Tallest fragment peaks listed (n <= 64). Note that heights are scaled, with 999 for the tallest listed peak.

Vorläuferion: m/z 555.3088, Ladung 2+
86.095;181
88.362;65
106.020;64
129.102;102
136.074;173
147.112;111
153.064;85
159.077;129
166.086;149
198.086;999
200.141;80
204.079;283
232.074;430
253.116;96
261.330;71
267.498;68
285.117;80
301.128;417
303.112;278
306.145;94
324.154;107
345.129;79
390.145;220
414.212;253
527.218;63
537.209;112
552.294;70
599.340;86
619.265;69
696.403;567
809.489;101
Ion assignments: 147.11: y1, 599.34: y5, 696.40: y6, 809.49: y7, 301.13: b2, 414.21: b3, 129.10: y1-H2O, 86.10: imm. L/I, 136.07: imm. Y
Matches:
#1 YHIPPNLQK | 98%
Formula: C52H80N14O13
Precursor mass error: +0.1 ppm
Matched intensity: 35%
Bond coverage: 4 of 8
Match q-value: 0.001
Observed mass: 1108.603 Da
Order not fixed by the main ion series: Y1-H2, P5-Q8

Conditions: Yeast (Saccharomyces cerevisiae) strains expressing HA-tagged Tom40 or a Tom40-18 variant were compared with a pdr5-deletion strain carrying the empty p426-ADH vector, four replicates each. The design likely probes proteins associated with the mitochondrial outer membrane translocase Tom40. Protein digestion was performed with trypsin. These are HCD spectra.